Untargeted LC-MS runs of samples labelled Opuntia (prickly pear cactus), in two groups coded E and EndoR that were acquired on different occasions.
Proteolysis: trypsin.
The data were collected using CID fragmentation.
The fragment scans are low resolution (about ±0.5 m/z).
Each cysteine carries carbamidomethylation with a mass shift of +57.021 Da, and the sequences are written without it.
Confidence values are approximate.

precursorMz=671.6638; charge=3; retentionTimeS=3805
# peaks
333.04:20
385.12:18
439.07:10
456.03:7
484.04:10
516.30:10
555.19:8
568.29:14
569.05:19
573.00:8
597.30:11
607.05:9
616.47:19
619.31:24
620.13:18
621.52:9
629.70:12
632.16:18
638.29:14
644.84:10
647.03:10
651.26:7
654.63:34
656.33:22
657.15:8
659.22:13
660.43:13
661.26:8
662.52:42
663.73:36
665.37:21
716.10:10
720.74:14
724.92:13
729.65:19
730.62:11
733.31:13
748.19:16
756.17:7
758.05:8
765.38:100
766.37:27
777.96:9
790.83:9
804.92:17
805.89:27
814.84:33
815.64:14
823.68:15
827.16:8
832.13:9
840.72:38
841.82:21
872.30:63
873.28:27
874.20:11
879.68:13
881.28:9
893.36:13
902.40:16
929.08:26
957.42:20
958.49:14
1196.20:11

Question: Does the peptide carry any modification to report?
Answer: Yes, specifically oxidation on M12.

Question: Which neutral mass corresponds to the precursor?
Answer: Using (m/z − 1.00728) × 3, the mass is 2011.970 Da.

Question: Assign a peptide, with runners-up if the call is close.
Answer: VGLDVAEAQHLM[+15.9949]DGLDWK
Confidence: firm
Competing matches: none in contention

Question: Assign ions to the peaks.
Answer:
765.38: y(13)++
872.30: y(15)++
840.72: b(16)++
814.84: y(14)++
929.08: y(16)++
656.33: a(7) or y(11)-H2O++
665.37: y(11)++
957.42: y(17)++
333.04: y(2)
385.12: b(4)
733.31: y(6)
629.70: y(10)++
555.19: b(6)
756.17: y(13)-H2O++

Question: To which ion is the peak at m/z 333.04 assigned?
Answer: It is y(2) at m/z 333.04: the last 2 residues (WK), charge 1+.

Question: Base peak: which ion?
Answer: That's y(13)++ at m/z 765.38, in other words the last 13 residues (AEAQHLMDGLDWK), charge 2+.

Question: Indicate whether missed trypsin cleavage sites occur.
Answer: No missed sites.